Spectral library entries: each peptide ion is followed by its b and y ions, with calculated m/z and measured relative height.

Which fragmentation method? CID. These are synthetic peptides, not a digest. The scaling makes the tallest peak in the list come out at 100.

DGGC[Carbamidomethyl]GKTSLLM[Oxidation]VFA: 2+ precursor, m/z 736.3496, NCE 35
237.123,7(y2+) 336.192,5(y3+) 390.108,3(b4+)
447.129,2(b5+) 483.227,12(y4+) 495.240,2(b10++)
541.799,1(y10++) 568.757,27(b11++) 575.224,10(b6+)
596.311,11(y5+) 618.292,100(b12++) 621.815,5(y11++)
650.325,3(y12++) 676.272,5(b7+) 678.836,9(y13++)
691.826,50(b13++) 709.395,7(y6+) 763.304,4(b8+)
796.427,2(y7+) 876.388,17(b9+) 897.475,4(y8+)
989.472,23(b10+) 1025.570,1(y9+) 1082.591,3(y10+)
1136.507,17(b11+) 1235.576,25(b12+)

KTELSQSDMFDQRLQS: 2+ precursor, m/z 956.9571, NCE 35
359.193,3(b3+) 445.217,2(b8++) 472.277,5(b4+)
503.294,10(y4+) 510.737,3(b9++) 512.748,1(y8++)
559.309,4(b5+) 570.261,2(y9++) 584.271,3(b10++)
613.777,18(y10++) 631.352,91(y5+) 641.785,3(b11++)
677.806,3(y11++) 687.367,6(b6+) 705.814,3(b12++)
721.322,4(y12++) 746.379,23(y6+) 774.399,7(b7+)
783.865,17(b13++) 840.406,20(b14++) 842.386,10(y14++)
889.426,43(b8+) 892.910,19(y15++) 893.448,24(y7+)
904.436,100(b15++) 1020.467,9(b9+) 1024.488,43(y8+)
1139.515,19(y9+) 1167.535,12(b10+) 1226.547,27(y10+)
1282.562,92(b11+) 1354.606,13(y11+) 1410.621,7(b12+)
1441.638,27(y12+) 1554.722,9(y13+) 1566.722,1(b13+)
1679.806,3(b14+) 1683.764,5(y14+) 1784.812,3(y15+)

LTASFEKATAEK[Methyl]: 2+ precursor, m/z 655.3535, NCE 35
215.139,5(b2+) 286.176,3(b3+) 290.171,2(y2+)
361.208,6(y3+) 373.208,4(b4+) 389.211,4(b7++)
462.256,14(y4+) 469.253,8(y8++) 475.253,1(b9++)
512.769,38(y9++) 520.277,3(b5+) 533.293,36(y5+)
548.288,100(y10++) 598.812,69(y11++) 661.388,24(y6+)
777.414,6(b7+) 790.430,43(y7+) 848.451,6(b8+)
937.499,37(y8+) 949.499,3(b9+) 1020.536,3(b10+)
1024.531,28(y9+) 1095.568,36(y10+) 1149.579,13(b11+)
1196.616,2(y11+)

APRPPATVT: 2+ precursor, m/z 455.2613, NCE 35
219.134,8(y2+) 325.198,4(b3+) 346.198,10(b7++)
395.732,100(b8++) 419.743,2(y8++) 519.304,2(b5+)
585.324,4(y6+) 590.341,10(b6+) 691.389,39(b7+)
790.457,26(b8+)

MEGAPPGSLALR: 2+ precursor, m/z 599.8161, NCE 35
261.090,9(b2+) 318.112,14(b3+) 357.219,2(y7++)
389.149,28(b4+) 405.745,57(y8++) 469.775,1(y10++)
472.324,1(y4+) 486.202,3(b5+) 534.296,2(y11++)
583.254,2(b6+) 616.378,1(y6+) 713.430,6(y7+)
810.483,100(y8+) 881.520,1(y9+) 938.542,14(y10+)

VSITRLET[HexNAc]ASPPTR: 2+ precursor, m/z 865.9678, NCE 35
373.219,5(y3+) 401.239,2(b4+) 470.272,57(y4+)
557.304,43(y5+) 628.341,16(y6+) 665.852,9(y10++)
670.425,8(b6+) 716.376,10(y11++) 728.388,2(b12++)
772.918,9(y12++) 778.912,1(b13++) 799.467,99(b7+)
816.434,5(y13++) 932.468,100(y7+) 1061.511,13(y8+)
1103.594,3(b8+) 1174.631,48(b9+) 1261.663,34(b10+)
1358.716,1(b11+) 1556.817,17(b13+)

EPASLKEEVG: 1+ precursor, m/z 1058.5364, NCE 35
498.256,3(b5+) 561.288,11(y5+) 626.351,6(b6+)
674.372,4(y6+) 755.393,13(b7+) 761.404,12(y7+)
832.441,8(y8+) 884.436,35(b8+) 929.494,31(y9+)
983.504,100(b9+)

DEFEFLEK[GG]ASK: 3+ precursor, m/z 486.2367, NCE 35
234.145,2(y2+) 245.077,13(b2+) 274.164,2(y4++)
305.182,3(y3+) 338.685,2(y5++) 392.145,2(b3+)
395.227,5(y6++) 468.761,11(y7++) 521.188,1(b4+)
533.282,6(y8++) 547.320,3(y4+) 606.817,100(y9++)
612.283,1(b9++) 668.256,2(b5+) 671.338,2(y10++)
676.362,5(y5+) 781.340,1(b6+) 936.515,2(y7+)

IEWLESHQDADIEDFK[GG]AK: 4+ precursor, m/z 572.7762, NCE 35
218.150,2(y2+) 243.134,10(b2+) 304.182,2(y4++)
361.695,3(y5++) 426.217,2(y6++) 429.213,2(b3+)
460.288,7(y3+) 482.759,7(y7++) 512.248,2(b8++)
540.272,6(y8++) 542.297,3(b4+) 605.280,2(b10++)
607.356,6(y4+) 620.630,7(y15+++) 662.794,28(b11++)
671.340,3(b5+) 682.657,100(y16+++) 690.985,2(b16+++)
697.333,1(y11++) 719.336,8(b12++) 722.383,14(y5+)
725.671,12(y17+++) 758.372,1(b6+) 783.857,3(b13++)
809.379,2(y13++) 841.371,7(b14++) 851.426,5(y6+)
873.900,3(y14++) 914.905,3(b15++) 1023.489,1(b8+)
1324.580,2(b11+)